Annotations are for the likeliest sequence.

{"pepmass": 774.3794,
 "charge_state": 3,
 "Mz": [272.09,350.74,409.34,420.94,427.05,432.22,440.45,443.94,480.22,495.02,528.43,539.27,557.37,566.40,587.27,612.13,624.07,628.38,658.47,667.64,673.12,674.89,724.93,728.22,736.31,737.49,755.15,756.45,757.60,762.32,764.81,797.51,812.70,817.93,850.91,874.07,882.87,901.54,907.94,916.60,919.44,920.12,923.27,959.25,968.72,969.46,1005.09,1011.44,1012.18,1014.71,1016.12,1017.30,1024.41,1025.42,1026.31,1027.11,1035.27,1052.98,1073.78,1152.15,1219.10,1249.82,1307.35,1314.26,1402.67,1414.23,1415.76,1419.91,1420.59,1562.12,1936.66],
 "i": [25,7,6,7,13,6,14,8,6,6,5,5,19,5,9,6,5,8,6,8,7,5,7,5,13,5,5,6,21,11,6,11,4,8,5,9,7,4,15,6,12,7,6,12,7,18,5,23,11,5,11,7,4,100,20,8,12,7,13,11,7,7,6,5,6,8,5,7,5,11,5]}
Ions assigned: 272.09 = y2, 557.37 = y5, 757.60 = y7, 901.54 = y9, 1014.71 = y10, 587.27 = y12²⁺, 916.60 = y18²⁺, 1052.98 = y20²⁺, 736.31 = b6, 1035.27 = b9, 1420.59 = b13, 882.87 = b17²⁺, 1025.42 = b20²⁺, 1073.78 = b21²⁺, 539.27 = y5-H2O, 797.51 = y8-NH3, 1402.67 = b13-H2O, 874.07 = b17-H2O²⁺, 907.94 = y18-NH3²⁺ or y18-H2O²⁺, 737.49 = b6 isotope
Peptide: SESWFVDALNSAISGSLDGIPR (prob. 99%)
PTMs: none; Formula: C102H157N27O35; Precursor mass error: -7.4 ppm; Backbone bonds with an ion: 11 of 21; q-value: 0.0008; Protein: Os01g0139200 protein (Os01g0139200, A0A9K3Y8D8); Location: 183-204; Species: Oryza sativa; Observed mass: 2320.116 Da; Stretches of unproven order: S1-E2, S3-W4, F5-V6, D7-L9, S11-A12, S14-G15, S16-L17, D18-I20

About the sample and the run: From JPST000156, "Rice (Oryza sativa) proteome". Taxon: Oryza sativa. Sample details: material: undifferentiated cultured cells; extract: tryptic digest; fraction: IEF fraction 1. Digestion of the proteins employed trypsin. The mass spectrometer was LTQ Orbitrap. Low-resolution MS/MS; allow 0.5 m/z on fragment masses.